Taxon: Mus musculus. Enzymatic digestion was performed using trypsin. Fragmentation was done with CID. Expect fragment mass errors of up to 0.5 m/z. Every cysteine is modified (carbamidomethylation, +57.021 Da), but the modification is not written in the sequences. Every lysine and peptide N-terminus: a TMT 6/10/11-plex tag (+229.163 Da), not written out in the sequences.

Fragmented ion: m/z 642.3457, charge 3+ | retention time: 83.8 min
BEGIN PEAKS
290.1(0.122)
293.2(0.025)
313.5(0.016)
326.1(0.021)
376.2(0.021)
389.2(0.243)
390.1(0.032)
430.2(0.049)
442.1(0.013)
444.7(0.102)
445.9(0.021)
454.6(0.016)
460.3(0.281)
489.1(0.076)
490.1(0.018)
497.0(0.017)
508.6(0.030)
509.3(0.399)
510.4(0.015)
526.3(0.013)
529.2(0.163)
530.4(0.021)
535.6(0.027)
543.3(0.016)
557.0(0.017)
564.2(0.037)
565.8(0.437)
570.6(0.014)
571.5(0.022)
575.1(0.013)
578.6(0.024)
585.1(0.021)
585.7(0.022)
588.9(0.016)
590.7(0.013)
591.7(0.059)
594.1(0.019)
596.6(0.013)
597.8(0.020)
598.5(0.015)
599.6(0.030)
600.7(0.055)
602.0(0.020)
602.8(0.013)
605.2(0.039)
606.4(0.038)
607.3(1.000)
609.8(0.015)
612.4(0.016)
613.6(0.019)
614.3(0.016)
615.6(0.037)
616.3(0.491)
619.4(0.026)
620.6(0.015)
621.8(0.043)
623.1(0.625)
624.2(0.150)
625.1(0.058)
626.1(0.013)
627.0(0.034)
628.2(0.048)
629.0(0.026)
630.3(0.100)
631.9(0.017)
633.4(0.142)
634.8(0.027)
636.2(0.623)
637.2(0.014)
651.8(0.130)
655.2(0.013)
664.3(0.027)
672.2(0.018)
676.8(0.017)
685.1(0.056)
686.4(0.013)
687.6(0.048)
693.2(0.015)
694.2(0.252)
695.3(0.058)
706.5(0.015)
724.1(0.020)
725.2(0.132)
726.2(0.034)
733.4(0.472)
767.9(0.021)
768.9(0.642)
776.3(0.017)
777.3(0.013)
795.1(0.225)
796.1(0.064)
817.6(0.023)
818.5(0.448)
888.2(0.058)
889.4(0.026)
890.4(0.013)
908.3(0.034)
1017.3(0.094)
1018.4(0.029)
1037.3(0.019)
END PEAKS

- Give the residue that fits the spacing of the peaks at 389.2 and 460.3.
  Gap: 71.1 | Match: alanine (A) | Residue mass: 71.0

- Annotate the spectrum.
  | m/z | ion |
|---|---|
| 290.1 | y2 |
| 389.2 | y3 |
| 460.3 | y4 |
| 623.1 | y5 |
| 694.2 | y6 |
| 795.1 | y7 |
| 908.3 | y8 |
| 600.7 | y10++ |
| 430.2 | b2 |
| 529.2 | b3 |
| 725.2 | b5 |
| 888.2 | b6 |
| 444.7 | b6++ |
| 1017.3 | b7 |
| 509.3 | b7++ |
| 565.8 | b8++ |
| 616.3 | b9++ |
| 651.8 | b10++ |
| 733.4 | b11++ |
| 768.9 | b12++ |
| 818.5 | b13++ |
| 605.2 | y5-H2O |
| 607.3 | b9-H2O++ |
| 636.2 | prec-H2O+++ |
| 390.1 | y3 iso1 |
| 624.2 | y5 iso1 |
| 695.3 | y6 iso1 |
| 726.2 | b5 iso1 |
| 796.1 | y7 iso1 |
| 889.4 | b6 iso1 |
| 1018.4 | b7 iso1 |

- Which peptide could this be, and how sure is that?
  EAVPVYELTAYAVDR, 0.99

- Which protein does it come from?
  Cadherin EGF LAG seven-pass G-type receptor 3 (Celsr3, Q91ZI0), residues 1019 to 1033.